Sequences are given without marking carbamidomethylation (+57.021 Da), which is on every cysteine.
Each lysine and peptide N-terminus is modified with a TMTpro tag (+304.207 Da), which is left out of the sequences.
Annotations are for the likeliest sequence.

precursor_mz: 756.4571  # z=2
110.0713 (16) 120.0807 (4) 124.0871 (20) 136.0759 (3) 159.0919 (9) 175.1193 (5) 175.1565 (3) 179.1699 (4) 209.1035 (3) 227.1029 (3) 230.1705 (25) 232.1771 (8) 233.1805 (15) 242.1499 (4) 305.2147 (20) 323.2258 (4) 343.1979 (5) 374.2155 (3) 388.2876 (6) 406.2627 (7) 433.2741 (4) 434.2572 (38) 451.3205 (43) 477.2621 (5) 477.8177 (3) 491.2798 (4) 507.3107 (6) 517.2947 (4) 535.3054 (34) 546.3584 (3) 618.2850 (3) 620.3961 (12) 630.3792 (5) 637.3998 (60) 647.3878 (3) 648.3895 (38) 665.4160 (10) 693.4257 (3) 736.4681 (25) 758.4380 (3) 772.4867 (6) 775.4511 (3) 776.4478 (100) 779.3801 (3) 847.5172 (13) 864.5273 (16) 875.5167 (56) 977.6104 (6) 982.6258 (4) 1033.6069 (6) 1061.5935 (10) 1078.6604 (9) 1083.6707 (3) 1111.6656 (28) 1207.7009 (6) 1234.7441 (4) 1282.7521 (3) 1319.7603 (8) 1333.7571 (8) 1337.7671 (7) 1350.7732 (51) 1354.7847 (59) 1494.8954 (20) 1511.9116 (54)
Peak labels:
b4+ 776.4478
y2+ 637.3998
b5+ 875.5167
precursor+ 1511.9116
y1+ 451.3205
b1+ 434.2572
b3+ 648.3895
b2+ 535.3054
y3+ 736.4681
cleaved tag 305.2147
y4+ 864.5273
a5+ 847.5172
a3+ 620.3961
b6+ 1061.5935
imm. W 159.0919
y6+ 1078.6604
a1+ 406.2627
y5+ 977.6104
a2+ 507.3107
a6+ 1033.6069
int TLQ 343.1979
b3-H2O+ 630.3792
b2-H2O+ 517.2947
int LQ 242.1499
b4-H2O+ 758.4380
Peptide call: ETLQVWK [0.50] or ETIQVWK [0.50]
Mass alone cannot separate the I and L versions.

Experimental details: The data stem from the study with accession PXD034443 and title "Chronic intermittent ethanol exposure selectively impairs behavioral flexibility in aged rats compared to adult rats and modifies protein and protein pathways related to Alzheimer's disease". Origin (species): Rattus norvegicus. Digestion: trypsin. Analysis was carried out on Q Exactive HF.